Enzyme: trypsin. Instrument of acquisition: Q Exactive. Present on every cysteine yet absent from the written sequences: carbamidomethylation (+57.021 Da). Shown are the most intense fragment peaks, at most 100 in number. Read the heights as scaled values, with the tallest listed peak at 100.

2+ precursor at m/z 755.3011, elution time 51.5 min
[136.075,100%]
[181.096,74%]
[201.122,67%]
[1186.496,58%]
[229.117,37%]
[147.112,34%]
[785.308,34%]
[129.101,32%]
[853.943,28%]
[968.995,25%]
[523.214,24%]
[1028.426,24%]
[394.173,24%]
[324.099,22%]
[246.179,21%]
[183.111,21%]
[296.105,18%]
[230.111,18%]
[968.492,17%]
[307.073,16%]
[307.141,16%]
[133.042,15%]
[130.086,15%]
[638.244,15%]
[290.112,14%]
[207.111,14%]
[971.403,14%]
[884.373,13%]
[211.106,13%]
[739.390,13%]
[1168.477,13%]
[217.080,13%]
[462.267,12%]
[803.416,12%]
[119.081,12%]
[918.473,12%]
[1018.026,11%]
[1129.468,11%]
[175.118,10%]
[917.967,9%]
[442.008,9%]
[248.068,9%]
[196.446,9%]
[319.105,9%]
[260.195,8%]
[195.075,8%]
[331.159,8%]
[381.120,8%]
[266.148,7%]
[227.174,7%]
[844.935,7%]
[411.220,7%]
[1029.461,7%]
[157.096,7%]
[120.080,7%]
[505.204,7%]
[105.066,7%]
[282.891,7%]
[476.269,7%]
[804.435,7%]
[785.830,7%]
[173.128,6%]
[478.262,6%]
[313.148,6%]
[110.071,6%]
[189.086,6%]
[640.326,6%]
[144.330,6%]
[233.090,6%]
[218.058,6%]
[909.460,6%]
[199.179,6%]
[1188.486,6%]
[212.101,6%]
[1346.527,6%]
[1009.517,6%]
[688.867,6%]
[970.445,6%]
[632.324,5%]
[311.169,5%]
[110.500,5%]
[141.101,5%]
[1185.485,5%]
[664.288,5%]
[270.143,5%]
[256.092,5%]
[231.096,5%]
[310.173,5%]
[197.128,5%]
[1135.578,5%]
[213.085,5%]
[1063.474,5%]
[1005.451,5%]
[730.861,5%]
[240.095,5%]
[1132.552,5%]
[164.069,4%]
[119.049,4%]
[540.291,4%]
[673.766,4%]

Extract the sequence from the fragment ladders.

Given a precursor m/z of 755.3011 and a charge of 2+, the neutral mass equals 1508.588 Da.

Start at 19.018 (water plus a proton) and follow the y series from the C-terminus:
y1 147.112: +128.094 = K
y2 307.141: +160.029 = C(+57.02)
y3 394.173: +87.032 = S
y4 523.214: +129.041 = E
y5 638.244: +115.030 = D
y6 785.308: +147.064 = F
y7 884.373: +99.065 = V
y8 971.403: +87.030 = S
y9 1028.426: +57.023 = G
y10 1129.468: +101.042 = T
y11 1186.496: +57.028 = G
y12 1346.527: +160.031 = C(+57.02)
How far from the last y ion to MH+? 163.07 = Y

Reading from the N-terminal end, the b series starts at a proton (1.007):
b2 324.099: +323.092 = a gap consistent with C(+57.02) + Y
b3 381.120: +57.021 = G

The matched peptide reads YCGTGSVFDESCK and has a calculated mass of 1508.591 Da.

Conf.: 99%
Peak annotations: 120.080 imm. F | 129.101 y1-H2O | 130.086 y1-NH3 | 133.042 imm. C(cam) | 136.075 imm. Y | 147.112 y1 | 290.112 y2-NH3 | 296.105 a2 | 307.141 y2 | 319.105 internal-CGT | 324.099 b2 | 381.120 b3 | 394.173 y3 | 505.204 y4-H2O | 523.214 y4 | 638.244 y5 | 673.766 y12^2 | 785.308 y6 | 884.373 y7 | 971.403 y8 | 1028.426 y9 | 1129.468 y10 | 1168.477 y11-H2O | 1186.496 y11 | 1346.527 y12